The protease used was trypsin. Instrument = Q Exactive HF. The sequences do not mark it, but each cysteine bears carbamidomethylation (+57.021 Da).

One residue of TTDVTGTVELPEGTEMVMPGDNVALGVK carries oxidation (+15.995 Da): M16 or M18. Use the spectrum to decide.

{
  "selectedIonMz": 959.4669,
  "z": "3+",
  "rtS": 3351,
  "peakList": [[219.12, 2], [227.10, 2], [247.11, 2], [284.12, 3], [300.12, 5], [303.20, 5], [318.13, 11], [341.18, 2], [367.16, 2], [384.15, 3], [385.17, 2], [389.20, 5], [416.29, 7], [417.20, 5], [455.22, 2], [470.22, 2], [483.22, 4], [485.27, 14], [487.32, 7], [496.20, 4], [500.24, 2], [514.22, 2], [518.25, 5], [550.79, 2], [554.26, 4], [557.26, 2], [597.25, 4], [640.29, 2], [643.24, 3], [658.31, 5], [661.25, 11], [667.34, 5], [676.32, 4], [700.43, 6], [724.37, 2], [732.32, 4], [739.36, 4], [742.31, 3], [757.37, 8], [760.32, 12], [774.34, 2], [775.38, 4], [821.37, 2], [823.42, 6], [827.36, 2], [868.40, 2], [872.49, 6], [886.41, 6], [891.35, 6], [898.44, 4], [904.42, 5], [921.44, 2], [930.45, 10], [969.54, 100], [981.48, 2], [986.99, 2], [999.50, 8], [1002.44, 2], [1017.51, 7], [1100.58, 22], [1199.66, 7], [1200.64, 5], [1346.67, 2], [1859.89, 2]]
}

Site assignment: M16 (TTDVTGTVELPEGTEM(+15.99)VMPGDNVALGVK). Judged by y11^2+ at 550.79, y11 at 1100.58 and y12 at 1199.66, the fit is to M16 and not to M18.

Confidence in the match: 99%
Annotated peaks:
- internal M(+15.99)V-CO, 219.12
- internal PE, 227.10
- internal M(+15.99)V, 247.11
- internal PEG, 284.12
- b3-H2O, 300.12
- y3, 303.20
- b3, 318.13
- internal PGDN, 384.15
- internal PEGT, 385.17
- a4, 389.20
- y4, 416.29
- b4, 417.20
- internal PGDNV, 483.22
- y10^2+, 485.27
- y5, 487.32
- b5-H2O, 500.24
- internal PEGTE, 514.22
- b5, 518.25
- y11^2+, 550.79
- internal PGDNVA, 554.26
- b6-H2O, 557.26
- b7-H2O, 658.31
- internal PEGTEM(+15.99), 661.25
- b7, 676.32
- y7, 700.43
- b8-H2O, 757.37
- b8, 775.38
- y9, 872.49
- b9-H2O, 886.41
- b9, 904.42
- y18-H2O^2+, 921.44
- y18^2+, 930.45
- y10, 969.54
- y19^2+, 986.99
- b10-H2O, 999.50
- b10, 1017.51
- y11, 1100.58
- y12, 1199.66
- y13, 1346.67
- y18, 1859.89